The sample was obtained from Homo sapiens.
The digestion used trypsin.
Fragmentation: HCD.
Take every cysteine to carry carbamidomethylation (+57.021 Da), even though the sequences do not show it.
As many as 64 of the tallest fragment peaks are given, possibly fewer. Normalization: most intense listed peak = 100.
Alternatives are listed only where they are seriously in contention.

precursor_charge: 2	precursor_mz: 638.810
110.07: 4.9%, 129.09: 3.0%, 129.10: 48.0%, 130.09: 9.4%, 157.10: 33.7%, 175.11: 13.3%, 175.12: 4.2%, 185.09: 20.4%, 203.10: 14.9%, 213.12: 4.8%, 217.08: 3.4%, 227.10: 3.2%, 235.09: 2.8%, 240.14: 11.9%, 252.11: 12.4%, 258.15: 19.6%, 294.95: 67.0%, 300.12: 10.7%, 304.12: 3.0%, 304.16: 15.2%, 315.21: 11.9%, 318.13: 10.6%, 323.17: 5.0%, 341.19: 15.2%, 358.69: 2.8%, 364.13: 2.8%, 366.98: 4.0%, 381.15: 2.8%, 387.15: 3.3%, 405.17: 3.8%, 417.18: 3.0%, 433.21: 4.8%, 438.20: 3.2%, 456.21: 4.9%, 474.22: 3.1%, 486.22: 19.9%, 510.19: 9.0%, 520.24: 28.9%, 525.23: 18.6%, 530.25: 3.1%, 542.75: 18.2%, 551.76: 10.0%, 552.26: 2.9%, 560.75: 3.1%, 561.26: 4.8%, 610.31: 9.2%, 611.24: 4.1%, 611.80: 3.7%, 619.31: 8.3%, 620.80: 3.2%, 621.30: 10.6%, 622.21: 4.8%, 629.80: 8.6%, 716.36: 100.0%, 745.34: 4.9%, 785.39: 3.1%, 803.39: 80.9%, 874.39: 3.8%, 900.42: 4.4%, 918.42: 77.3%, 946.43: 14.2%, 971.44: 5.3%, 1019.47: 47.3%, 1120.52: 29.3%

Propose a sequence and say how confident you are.
GVTTDSPVSEER (secure)

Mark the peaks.
- 716.36: y6+
- 803.39: y7+
- 918.42: y8+
- 129.10: a2+
- 1019.47: y9+
- 157.10: b2+
- 1120.52: y10+
- 520.24: y4+
- 185.09: SP internal
- 258.15: b3+
- 304.16: y2+
- 341.19: b4-H2O+
- 203.10: TT internal
- 175.11: TT-CO internal
- 240.14: b3-H2O+
- 300.12: DSP internal
- 318.13: TTD internal
- 551.76: y10-H2O++
- 629.80: p-H2O++
- 619.31: y5+
- 456.21: b5-H2O+
- 561.26: b6+
- 433.21: y3+
- 900.42: y8-H2O+
- 175.12: y1+
- 405.17: TTDS internal
- 217.08: TD internal
- 785.39: y7-H2O+
- 474.22: b5+
- 304.12: TDS internal
- 358.69: y6++

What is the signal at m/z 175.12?
The signal at m/z 175.12 corresponds to y1+, namely the last residue (R), charge 1+.

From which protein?
Latent-transforming growth factor beta-binding protein 3 (LTBP3, Q9NS15), residues 511 to 522.

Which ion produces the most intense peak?
At m/z 716.36 the ion is y6+, which denotes the last 6 residues (PVSEER), charge 1+.

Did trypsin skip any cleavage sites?
No, none.